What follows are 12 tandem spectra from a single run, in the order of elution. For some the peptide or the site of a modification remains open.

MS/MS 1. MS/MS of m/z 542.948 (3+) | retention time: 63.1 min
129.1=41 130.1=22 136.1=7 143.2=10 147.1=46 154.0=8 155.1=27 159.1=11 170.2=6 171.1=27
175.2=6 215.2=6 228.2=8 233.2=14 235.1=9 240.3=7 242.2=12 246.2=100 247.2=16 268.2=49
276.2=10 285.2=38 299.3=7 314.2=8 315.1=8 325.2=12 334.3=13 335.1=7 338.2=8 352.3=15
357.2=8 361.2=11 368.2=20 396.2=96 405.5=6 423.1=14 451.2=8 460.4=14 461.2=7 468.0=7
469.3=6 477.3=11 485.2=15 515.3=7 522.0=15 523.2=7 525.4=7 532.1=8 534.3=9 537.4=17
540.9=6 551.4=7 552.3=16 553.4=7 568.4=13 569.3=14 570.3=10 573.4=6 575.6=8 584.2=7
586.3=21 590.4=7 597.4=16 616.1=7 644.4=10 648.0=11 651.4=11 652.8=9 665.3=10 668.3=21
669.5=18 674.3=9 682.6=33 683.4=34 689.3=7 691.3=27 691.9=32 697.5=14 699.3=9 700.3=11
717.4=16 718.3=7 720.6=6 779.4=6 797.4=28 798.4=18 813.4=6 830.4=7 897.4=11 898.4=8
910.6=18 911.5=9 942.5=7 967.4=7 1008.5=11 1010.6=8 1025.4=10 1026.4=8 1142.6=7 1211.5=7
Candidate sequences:
- (+26)-KWQTM(ox)IEAHVDVK [very likely]
Cleavages seen: 11 of 12
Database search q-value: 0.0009
Neutral mass: 1625.822 Da
Peak assignments:
| m/z | ion |
|---|---|
| 129.1 | y1-H2O |
| 147.1 | y1 |
| 155.1 | b1 |
| 159.1 | W immonium |
| 171.1 | b2++ |
| 228.2 | y2-H2O |
| 235.1 | b3++ |
| 246.2 | y2 |
| 299.3 | y5++ |
| 361.2 | y3 |
| 451.2 | b3-H2O |
| 460.4 | y4 |
| 552.3 | b4-H2O |
| 553.4 | b4-H2O 13C |
| 597.4 | y5 |
| 651.4 | y6-NH3 |
| 668.3 | y6 |
| 682.6 | b11-H2O++ |
| 689.3 | a5 |
| 691.3 | b11++ |
| 699.3 | b5-H2O |
| 717.4 | b5 |
| 718.3 | b5 13C |
| 779.4 | y7-H2O |
| 797.4 | y7 |
| 798.4 | y7 13C |
| 830.4 | b6 |
| 910.6 | y8 |
| 911.5 | y8 13C |

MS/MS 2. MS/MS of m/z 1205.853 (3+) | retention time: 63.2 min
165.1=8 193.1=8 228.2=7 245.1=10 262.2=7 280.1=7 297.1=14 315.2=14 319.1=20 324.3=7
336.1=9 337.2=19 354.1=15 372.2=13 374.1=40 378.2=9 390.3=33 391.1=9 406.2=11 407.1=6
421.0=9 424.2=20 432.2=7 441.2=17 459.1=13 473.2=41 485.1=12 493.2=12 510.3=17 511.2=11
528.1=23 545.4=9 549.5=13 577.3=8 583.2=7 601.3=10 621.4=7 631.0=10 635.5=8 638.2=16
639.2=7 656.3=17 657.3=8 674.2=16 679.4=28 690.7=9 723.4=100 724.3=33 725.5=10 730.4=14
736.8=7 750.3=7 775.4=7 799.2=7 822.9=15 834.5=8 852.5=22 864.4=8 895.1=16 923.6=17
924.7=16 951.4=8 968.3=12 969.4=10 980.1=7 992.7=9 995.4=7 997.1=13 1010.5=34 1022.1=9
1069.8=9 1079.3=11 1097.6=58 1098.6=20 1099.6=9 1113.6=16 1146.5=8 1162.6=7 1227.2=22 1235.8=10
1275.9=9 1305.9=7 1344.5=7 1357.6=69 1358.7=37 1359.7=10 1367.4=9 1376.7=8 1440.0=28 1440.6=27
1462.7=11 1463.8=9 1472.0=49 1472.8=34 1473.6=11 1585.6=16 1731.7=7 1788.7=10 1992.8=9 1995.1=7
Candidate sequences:
- (ac)-QGSGSSQPM(ox)EVQEGYGFGSGDDPYSSAEPHVSGVK [very likely]
Cleavages seen: 20 of 34
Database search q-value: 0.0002
Neutral mass: 3614.537 Da
Peak assignments:
| m/z | ion |
|---|---|
| 245.1 | y5++ |
| 297.1 | b3-H2O |
| 315.2 | b3 |
| 354.1 | b4-H2O |
| 372.2 | b4 |
| 390.3 | y4 |
| 391.1 | y4 13C |
| 441.2 | b5-H2O |
| 459.1 | b5 |
| 549.5 | y11++ |
| 631.0 | y12++ |
| 656.3 | b7-H2O |
| 674.2 | b7 |
| 679.4 | y13++ |
| 723.4 | y7 |
| 724.3 | y7 13C |
| 736.8 | y14++ |
| 822.9 | y16++ |
| 834.5 | y8-H2O |
| 852.5 | y8 |
| 895.1 | y18++ |
| 923.6 | y9 |
| 968.3 | y19++ |
| 997.1 | y20++ |
| 1010.5 | y10 |
| 1097.6 | y11 |
| 1098.6 | y11 13C |
| 1146.5 | b11 |
| 1162.6 | y23-H2O++ |
| 1235.8 | y24++ |
| 1357.6 | y13 |
| 1358.7 | y13 13C |
| 1462.7 | y28-H2O++ |
| 1472.0 | y28++ |
| 1731.7 | y17 |
| 1788.7 | y18 |

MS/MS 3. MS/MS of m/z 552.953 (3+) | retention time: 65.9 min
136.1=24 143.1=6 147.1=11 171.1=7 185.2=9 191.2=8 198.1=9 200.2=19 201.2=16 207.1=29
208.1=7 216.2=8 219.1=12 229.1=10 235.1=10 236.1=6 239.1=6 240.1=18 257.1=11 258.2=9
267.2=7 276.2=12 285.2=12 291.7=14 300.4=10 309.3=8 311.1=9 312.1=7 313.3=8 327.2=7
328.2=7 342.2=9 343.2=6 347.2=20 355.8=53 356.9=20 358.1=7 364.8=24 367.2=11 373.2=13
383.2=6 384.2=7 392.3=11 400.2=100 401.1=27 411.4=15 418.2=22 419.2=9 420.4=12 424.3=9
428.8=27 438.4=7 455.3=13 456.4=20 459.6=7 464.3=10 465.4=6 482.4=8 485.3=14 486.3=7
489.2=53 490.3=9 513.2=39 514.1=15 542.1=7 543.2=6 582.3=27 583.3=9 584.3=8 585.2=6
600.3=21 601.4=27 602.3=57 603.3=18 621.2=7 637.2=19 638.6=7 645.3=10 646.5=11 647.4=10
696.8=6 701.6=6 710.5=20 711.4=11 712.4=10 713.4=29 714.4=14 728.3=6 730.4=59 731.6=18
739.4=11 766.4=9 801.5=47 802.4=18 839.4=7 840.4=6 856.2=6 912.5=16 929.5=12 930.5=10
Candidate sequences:
- (ac)-IEDLSQQAQLAAAEK [very likely]
Cleavages seen: 13 of 14
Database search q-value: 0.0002
Neutral mass: 1655.837 Da
Peak assignments:
| m/z | ion |
|---|---|
| 147.1 | y1 |
| 257.1 | a2 |
| 267.2 | b2-H2O |
| 276.2 | y2 |
| 285.2 | b2 |
| 347.2 | y3 |
| 400.2 | b3 |
| 401.1 | b3 13C |
| 418.2 | y4 |
| 419.2 | y4 13C |
| 428.8 | b7++ |
| 464.3 | b8++ |
| 485.3 | a4 |
| 489.2 | y5 |
| 490.3 | y5 13C |
| 513.2 | b4 |
| 514.1 | b4 13C |
| 600.3 | b5 |
| 602.3 | y6 |
| 603.3 | y6 13C |
| 728.3 | b6 |
| 730.4 | y7 |
| 731.6 | y7 13C |
| 801.5 | y8 |
| 802.4 | y8 13C |
| 839.4 | b7-NH3 |
| 929.5 | y9 |

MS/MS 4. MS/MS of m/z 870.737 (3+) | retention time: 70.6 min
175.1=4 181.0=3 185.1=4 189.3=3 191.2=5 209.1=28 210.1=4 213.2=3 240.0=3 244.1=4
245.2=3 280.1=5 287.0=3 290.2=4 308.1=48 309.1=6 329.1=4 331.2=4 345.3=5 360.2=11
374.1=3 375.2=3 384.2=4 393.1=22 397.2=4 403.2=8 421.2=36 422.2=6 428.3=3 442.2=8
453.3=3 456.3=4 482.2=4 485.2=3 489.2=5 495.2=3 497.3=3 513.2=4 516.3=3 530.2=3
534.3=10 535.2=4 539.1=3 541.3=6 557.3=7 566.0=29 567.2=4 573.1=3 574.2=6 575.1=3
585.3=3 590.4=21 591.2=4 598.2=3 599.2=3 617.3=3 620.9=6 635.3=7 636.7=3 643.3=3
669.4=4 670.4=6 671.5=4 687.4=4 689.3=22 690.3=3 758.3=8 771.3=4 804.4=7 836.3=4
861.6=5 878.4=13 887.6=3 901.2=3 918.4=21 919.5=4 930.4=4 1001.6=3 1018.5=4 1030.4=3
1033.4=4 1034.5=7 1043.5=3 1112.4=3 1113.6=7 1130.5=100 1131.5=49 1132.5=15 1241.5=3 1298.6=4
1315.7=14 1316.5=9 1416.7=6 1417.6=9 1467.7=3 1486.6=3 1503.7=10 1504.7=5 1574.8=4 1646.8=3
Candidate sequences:
- EGVILTNESAASTGQPDNDVTEGQR plus a sodium ion in place of a proton (+21.982 Da), site not determined [very likely]
Neutral mass: 2609.189 Da
Peak assignments:
| m/z | ion |
|---|---|
| 175.1 | y1 |
| 181.0 | a2 |
| 209.1 | b2 |
| 280.1 | a3 |
| 290.2 | b3-H2O |
| 308.1 | b3 |
| 360.2 | y3 |
| 393.1 | a4 |
| 403.2 | b4-H2O |
| 421.2 | b4 |
| 422.2 | b4 13C |
| 489.2 | y4 |
| 516.3 | b5-H2O |
| 534.3 | b5 |
| 535.2 | b5 13C |
| 566.0 | y10++ |
| 590.4 | y5 |
| 591.2 | y5 13C |
| 617.3 | b6-H2O |
| 635.3 | b6 |
| 689.3 | y6 |
| 690.3 | y6 13C |
| 804.4 | y7 |
| 878.4 | b8 |
| 918.4 | y8 |
| 919.5 | y8 13C |
| 1018.5 | b10-H2O |
| 1033.4 | y9 |
| 1130.5 | y10 |
| 1131.5 | y10 13C |
| 1241.5 | y11-NH3 |
| 1315.7 | y12 |
| 1316.5 | y12 13C |
| 1416.7 | y13 |
| 1503.7 | y14 |
| 1504.7 | y14 13C |
| 1574.8 | y15 |

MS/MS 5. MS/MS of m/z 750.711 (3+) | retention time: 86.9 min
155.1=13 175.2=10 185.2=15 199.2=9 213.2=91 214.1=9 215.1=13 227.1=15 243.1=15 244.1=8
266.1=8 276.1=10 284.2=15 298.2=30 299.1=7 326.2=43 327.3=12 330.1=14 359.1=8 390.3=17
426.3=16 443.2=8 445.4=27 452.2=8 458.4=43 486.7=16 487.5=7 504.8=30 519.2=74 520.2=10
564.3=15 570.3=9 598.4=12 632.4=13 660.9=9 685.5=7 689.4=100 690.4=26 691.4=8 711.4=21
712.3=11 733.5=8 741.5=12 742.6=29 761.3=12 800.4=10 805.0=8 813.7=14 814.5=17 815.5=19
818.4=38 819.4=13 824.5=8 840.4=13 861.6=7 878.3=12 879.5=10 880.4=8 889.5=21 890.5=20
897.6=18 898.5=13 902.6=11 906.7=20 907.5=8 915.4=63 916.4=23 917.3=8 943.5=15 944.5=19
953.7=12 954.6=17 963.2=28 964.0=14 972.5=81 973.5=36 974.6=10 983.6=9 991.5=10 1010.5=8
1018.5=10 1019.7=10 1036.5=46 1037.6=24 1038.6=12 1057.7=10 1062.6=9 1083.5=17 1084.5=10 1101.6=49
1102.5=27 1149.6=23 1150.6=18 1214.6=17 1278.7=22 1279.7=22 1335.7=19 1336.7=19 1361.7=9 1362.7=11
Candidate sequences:
- (+26)-EGILGQHQFLEGPEGIENTR [very likely]
Cleavages seen: 17 of 19
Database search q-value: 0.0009
Neutral mass: 2249.111 Da
Peak assignments:
| m/z | ion |
|---|---|
| 175.2 | y1 |
| 185.2 | a2 |
| 213.2 | b2 |
| 276.1 | y2 |
| 298.2 | a3 |
| 326.2 | b3 |
| 390.3 | y3 |
| 445.4 | b8++ |
| 458.4 | y8++ |
| 519.2 | y4 |
| 520.2 | y4 13C |
| 632.4 | y5 |
| 689.4 | y6 |
| 690.4 | y6 13C |
| 733.5 | a7 |
| 761.3 | b7 |
| 800.4 | y7-H2O |
| 805.0 | y14-H2O++ |
| 818.4 | y7 |
| 819.4 | y7 13C |
| 861.6 | a8 |
| 878.3 | y15++ |
| 889.5 | b8 |
| 906.7 | y16++ |
| 915.4 | y8 |
| 916.4 | y8 13C |
| 963.2 | y17++ |
| 972.5 | y9 |
| 973.5 | y9 13C |
| 1018.5 | b9-H2O |
| 1019.7 | y18++ |
| 1036.5 | b9 |
| 1037.6 | b9 13C |
| 1101.6 | y10 |
| 1102.5 | y10 13C |
| 1149.6 | b10 |
| 1150.6 | b10 13C |
| 1214.6 | y11 |
| 1278.7 | b11 |
| 1279.7 | b11 13C |
| 1335.7 | b12 |
| 1336.7 | b12 13C |
| 1361.7 | y12 |

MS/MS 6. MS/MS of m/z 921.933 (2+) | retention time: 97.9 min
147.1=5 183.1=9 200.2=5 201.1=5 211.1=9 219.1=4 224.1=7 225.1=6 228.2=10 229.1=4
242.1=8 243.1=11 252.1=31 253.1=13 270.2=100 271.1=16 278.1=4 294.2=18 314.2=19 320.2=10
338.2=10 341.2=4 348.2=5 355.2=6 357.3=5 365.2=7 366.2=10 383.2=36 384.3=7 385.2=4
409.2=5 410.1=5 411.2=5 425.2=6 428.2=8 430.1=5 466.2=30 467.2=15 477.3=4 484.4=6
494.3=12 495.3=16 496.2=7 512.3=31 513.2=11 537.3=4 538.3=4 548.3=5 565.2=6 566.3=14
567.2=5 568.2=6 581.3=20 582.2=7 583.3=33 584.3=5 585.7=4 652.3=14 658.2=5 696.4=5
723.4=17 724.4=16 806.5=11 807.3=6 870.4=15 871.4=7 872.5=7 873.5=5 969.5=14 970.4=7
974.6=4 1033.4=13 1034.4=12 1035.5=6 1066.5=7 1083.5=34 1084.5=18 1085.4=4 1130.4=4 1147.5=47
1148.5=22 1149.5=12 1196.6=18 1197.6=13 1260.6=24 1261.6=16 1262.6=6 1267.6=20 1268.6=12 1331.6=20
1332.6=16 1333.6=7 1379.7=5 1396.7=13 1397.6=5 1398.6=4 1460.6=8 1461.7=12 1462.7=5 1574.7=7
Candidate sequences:
- (ac)-LNLEAINYM(ox)AADGDFK [toss-up]
Neutral mass: 1841.851 Da
Peak assignments:
| m/z | ion |
|---|---|
| 147.1 | y1 |
| 242.1 | a2 |
| 252.1 | b2-H2O |
| 270.2 | b2 |
| 294.2 | y2 |
| 355.2 | a3 |
| 365.2 | b3-H2O |
| 366.2 | b3-NH3 |
| 383.2 | b3 |
| 384.3 | b3 13C |
| 409.2 | y3 |
| 466.2 | y4 |
| 484.4 | a4 |
| 494.3 | b4-H2O |
| 495.3 | b4-NH3 |
| 496.2 | b4-NH3 13C |
| 512.3 | b4 |
| 513.2 | b4 13C |
| 566.3 | b5-NH3 |
| 567.2 | b5-NH3 13C |
| 581.3 | y5 |
| 582.2 | y5 13C |
| 583.3 | b5 |
| 584.3 | b5 13C |
| 652.3 | y6 |
| 696.4 | b6 |
| 723.4 | y7 |
| 870.4 | y8 |
| 871.4 | y8 13C |
| 1033.4 | y9 |
| 1130.4 | y10-NH3 |
| 1147.5 | y10 |
| 1148.5 | y10 13C |
| 1260.6 | y11 |
| 1261.6 | y11 13C |
| 1262.6 | b11 |
| 1331.6 | y12 |
| 1332.6 | y12 13C |
| 1460.6 | y13 |

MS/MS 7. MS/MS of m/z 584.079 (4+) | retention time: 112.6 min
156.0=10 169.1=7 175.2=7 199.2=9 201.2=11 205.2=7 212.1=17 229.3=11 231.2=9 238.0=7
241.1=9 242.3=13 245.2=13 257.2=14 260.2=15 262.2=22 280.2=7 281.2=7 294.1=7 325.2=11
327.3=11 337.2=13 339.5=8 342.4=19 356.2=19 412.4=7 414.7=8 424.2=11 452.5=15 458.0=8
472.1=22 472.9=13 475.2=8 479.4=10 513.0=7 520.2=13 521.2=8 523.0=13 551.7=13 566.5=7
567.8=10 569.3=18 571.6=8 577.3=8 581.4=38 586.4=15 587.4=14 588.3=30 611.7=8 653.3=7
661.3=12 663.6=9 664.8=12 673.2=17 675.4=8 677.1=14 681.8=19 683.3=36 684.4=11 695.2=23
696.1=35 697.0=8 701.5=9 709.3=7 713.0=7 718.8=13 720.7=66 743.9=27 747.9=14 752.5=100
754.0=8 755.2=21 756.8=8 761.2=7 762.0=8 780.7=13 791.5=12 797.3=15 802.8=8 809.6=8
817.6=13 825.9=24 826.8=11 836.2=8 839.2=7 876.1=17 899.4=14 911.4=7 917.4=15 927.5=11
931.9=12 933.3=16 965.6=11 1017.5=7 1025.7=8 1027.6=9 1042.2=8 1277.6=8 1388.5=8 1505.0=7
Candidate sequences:
- (+26)-KGM(ox)LDPLEVHLLDFPNIVIK [likely]
Neutral mass: 2332.287 Da
Peak assignments:
| m/z | ion |
|---|---|
| 212.1 | b2 |
| 260.2 | y2 |
| 472.1 | b4 or y4 |
| 569.3 | y5-NH3 or b5-H2O |
| 581.4 | b10++ |
| 586.4 | y5 or y10++ |
| 683.3 | y6 |
| 695.2 | b12++ or y12-H2O++ |
| 752.5 | b13++ |
| 797.3 | b7 |
| 825.9 | b14++ or y14++ |
| 927.5 | y8-H2O |
| 931.9 | b16++ or y16++ |
| 1388.5 | b12 |

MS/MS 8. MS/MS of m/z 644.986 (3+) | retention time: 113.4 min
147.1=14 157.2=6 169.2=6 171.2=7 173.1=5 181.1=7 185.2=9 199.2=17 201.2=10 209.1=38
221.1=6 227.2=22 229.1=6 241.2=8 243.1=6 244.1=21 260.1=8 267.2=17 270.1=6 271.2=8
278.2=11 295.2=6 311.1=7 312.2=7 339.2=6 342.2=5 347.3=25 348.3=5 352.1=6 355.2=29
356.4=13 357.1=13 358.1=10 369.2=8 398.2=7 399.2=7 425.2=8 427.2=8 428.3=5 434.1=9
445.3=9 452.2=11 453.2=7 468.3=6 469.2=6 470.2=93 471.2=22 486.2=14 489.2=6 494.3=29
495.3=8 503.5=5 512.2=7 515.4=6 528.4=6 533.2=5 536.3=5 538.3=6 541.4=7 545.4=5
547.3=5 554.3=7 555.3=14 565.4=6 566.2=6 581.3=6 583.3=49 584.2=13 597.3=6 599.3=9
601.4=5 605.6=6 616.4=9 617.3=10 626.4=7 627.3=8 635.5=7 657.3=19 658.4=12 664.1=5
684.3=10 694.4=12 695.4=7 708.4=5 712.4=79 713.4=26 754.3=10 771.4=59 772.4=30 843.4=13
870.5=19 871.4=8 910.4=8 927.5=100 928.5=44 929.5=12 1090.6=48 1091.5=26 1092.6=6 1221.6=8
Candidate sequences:
- (ac)-IAQDLEMYGVNYFSIK [likely]
Neutral mass: 1931.936 Da
Peak assignments:
| m/z | ion |
|---|---|
| 147.1 | y1 |
| 199.2 | a2 |
| 209.1 | b2-H2O |
| 227.2 | b2 |
| 243.1 | y2-NH3 |
| 260.1 | y2 |
| 347.3 | y3 |
| 355.2 | b3 |
| 452.2 | b4-H2O |
| 470.2 | b4 |
| 471.2 | b4 13C |
| 494.3 | y4 |
| 495.3 | y4 13C |
| 555.3 | a5 |
| 565.4 | b5-H2O |
| 583.3 | b5 |
| 584.2 | b5 13C |
| 657.3 | y5 |
| 684.3 | a6 |
| 694.4 | b6-H2O |
| 712.4 | b6 |
| 713.4 | b6 13C |
| 754.3 | y6-NH3 |
| 771.4 | y6 |
| 772.4 | y6 13C |
| 843.4 | b7 |
| 870.5 | y7 |
| 871.4 | y7 13C |
| 910.4 | y8-NH3 |
| 927.5 | y8 |
| 928.5 | y8 13C |
| 1090.6 | y9 |
| 1091.5 | y9 13C |
| 1221.6 | y10 |

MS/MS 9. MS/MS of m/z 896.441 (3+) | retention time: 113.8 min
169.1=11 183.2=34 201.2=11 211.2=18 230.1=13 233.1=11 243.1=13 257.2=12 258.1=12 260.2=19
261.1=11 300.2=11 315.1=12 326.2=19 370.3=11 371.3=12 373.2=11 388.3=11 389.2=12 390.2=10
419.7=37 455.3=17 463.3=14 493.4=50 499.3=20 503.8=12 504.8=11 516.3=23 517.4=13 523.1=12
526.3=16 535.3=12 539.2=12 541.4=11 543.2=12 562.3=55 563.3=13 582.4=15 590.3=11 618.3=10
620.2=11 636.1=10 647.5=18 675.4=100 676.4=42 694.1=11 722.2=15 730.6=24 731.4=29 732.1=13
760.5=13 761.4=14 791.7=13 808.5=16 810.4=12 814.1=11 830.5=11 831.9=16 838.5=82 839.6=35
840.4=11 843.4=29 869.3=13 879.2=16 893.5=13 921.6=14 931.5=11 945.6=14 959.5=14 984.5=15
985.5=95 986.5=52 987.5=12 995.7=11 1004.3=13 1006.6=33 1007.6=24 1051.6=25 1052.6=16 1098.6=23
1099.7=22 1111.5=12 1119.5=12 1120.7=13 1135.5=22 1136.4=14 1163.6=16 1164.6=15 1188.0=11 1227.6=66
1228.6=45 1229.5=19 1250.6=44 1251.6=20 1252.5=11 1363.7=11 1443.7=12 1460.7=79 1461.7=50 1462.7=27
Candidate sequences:
- (+26)-HGLEVIYM(ox)IEPIDEYC(nem)VQQLK [toss-up]
Neutral mass: 2686.301 Da
Peak assignments:
| m/z | ion |
|---|---|
| 260.2 | y2 |
| 370.3 | y3-H2O |
| 371.3 | y3-NH3 |
| 388.3 | y3 |
| 419.7 | b7++ |
| 463.3 | b4 |
| 493.4 | b8++ |
| 499.3 | y4-NH3 |
| 503.8 | y7++ |
| 516.3 | y4 |
| 562.3 | b5 |
| 563.3 | b5 13C |
| 675.4 | b6 |
| 676.4 | b6 13C |
| 810.4 | a7 |
| 838.5 | b7 |
| 839.6 | b7 13C |
| 843.4 | y6 |
| 985.5 | b8 |
| 986.5 | b8 13C |
| 1006.6 | y7 |
| 1007.6 | y7 13C |
| 1098.6 | b9 |
| 1135.5 | y8 |
| 1136.4 | y8 13C |
| 1227.6 | b10 |
| 1228.6 | b10 13C |
| 1250.6 | y9 |
| 1251.6 | y9 13C |
| 1363.7 | y10 |
| 1443.7 | y11-NH3 |
| 1460.7 | y11 |
| 1461.7 | y11 13C |

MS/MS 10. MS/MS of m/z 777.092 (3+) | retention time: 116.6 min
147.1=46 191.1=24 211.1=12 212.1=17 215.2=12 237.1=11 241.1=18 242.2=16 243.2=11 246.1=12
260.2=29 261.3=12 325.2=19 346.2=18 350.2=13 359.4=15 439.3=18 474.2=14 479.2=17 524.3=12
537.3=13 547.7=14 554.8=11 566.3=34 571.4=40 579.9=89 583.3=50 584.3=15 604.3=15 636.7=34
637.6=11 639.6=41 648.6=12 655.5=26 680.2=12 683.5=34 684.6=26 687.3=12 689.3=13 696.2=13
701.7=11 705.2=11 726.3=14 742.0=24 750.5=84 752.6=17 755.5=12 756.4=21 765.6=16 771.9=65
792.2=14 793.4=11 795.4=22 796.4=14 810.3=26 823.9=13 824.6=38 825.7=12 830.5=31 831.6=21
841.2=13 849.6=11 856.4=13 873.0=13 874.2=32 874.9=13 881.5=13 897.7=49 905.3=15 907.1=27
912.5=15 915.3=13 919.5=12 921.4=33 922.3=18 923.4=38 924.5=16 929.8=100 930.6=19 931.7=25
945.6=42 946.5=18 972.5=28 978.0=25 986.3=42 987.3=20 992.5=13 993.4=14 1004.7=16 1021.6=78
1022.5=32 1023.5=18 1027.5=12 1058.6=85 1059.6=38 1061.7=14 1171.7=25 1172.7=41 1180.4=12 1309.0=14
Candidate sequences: not identified
Neutral mass: 2328.254 Da

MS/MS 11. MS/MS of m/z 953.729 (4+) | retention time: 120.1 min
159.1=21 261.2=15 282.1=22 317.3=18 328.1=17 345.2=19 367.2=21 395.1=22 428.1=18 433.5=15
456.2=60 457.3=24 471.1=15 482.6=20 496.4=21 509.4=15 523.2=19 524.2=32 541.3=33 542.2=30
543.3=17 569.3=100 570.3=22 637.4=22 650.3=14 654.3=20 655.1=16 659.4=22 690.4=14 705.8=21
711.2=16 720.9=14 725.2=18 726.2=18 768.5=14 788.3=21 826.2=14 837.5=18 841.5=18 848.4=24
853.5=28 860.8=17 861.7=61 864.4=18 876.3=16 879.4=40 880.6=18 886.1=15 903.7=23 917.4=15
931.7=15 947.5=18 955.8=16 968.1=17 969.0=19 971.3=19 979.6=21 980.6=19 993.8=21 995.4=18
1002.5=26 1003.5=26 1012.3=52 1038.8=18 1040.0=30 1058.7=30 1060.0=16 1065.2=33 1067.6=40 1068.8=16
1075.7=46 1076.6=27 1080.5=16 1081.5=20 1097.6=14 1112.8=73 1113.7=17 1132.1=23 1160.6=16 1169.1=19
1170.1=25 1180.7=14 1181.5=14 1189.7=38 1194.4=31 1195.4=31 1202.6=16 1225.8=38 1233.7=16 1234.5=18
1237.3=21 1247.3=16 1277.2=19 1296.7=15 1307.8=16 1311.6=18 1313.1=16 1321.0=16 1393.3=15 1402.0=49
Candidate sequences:
- (+26)-EGDQIVGATIYFDNLQSGEVTQLLNTMGHHTVGLK [very likely]
Cleavages seen: 14 of 34
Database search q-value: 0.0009
Neutral mass: 3810.887 Da
Peak assignments:
| m/z | ion |
|---|---|
| 317.3 | y3 |
| 328.1 | b3 |
| 456.2 | b4 |
| 457.3 | b4 13C |
| 541.3 | y10++ or a5 |
| 569.3 | b5 |
| 570.3 | b5 13C |
| 637.4 | y6-NH3 |
| 650.3 | b6-H2O |
| 654.3 | y6 |
| 725.2 | b7 |
| 848.4 | y8 |
| 879.4 | b9-H2O |
| 968.1 | y18++ or b18++ |
| 979.6 | y9 |
| 1075.7 | y20++ |
| 1080.5 | y10 |
| 1132.1 | y21++ |
| 1194.4 | y11 |
| 1307.8 | y12 |
| 1402.0 | y25++ |

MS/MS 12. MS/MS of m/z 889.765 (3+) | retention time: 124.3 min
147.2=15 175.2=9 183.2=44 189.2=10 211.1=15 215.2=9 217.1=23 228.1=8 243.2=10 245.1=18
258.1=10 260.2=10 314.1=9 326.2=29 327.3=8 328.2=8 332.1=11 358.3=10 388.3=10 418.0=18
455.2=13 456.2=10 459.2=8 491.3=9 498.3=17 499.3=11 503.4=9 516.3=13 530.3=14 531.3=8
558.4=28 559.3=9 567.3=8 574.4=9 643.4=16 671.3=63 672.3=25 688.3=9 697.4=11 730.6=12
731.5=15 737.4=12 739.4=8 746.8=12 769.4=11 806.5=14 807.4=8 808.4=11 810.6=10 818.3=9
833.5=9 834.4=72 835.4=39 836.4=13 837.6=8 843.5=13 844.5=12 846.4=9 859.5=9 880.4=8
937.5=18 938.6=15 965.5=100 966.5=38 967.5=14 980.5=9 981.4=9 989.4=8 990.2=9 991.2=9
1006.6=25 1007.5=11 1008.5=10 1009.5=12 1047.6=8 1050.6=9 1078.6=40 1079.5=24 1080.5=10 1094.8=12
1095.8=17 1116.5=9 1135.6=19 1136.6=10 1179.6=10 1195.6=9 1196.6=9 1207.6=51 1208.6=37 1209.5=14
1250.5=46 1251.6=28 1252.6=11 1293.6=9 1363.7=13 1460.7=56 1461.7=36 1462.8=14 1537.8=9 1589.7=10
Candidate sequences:
- HGLEVIYMIEPIDEYC(nem)VQQLK with a sodium ion in place of a proton (+21.982 Da); the site is not settled [very likely]
Neutral mass: 2666.273 Da
Peak assignments:
| m/z | ion |
|---|---|
| 147.2 | y1 |
| 243.2 | y2-NH3 |
| 260.2 | y2 |
| 388.3 | y3 |
| 418.0 | b7++ |
| 459.2 | b4 |
| 498.3 | y4-H2O |
| 516.3 | y4 |
| 530.3 | a5 |
| 558.4 | b5 |
| 559.3 | b5 13C |
| 643.4 | a6 |
| 671.3 | b6 |
| 672.3 | b6 13C |
| 834.4 | b7 |
| 835.4 | b7 13C |
| 843.5 | y6 |
| 937.5 | a8 |
| 965.5 | b8 |
| 966.5 | b8 13C |
| 1006.6 | y7 |
| 1007.5 | y7 13C |
| 1050.6 | a9 |
| 1078.6 | b9 |
| 1079.5 | b9 13C |
| 1135.6 | y8 |
| 1136.6 | y8 13C |
| 1195.6 | b19-H2O++ |
| 1207.6 | b10 |
| 1208.6 | b10 13C |
| 1250.5 | y9 |
| 1251.6 | y9 13C |
| 1363.7 | y10 |
| 1460.7 | y11 |
| 1461.7 | y11 13C |
| 1589.7 | y12 |

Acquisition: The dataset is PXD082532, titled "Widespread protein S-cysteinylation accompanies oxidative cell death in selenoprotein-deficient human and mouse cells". The study covers Homo sapiens and Mus musculus. Conditions of this sample: extract: in-gel tryptic digest. Enzyme used for proteolysis: trypsin. Acquisition details: instrument Orbitrap Fusion Lumos, fragmentation HCD. MS2 resolution: low (0.5 m/z tolerance).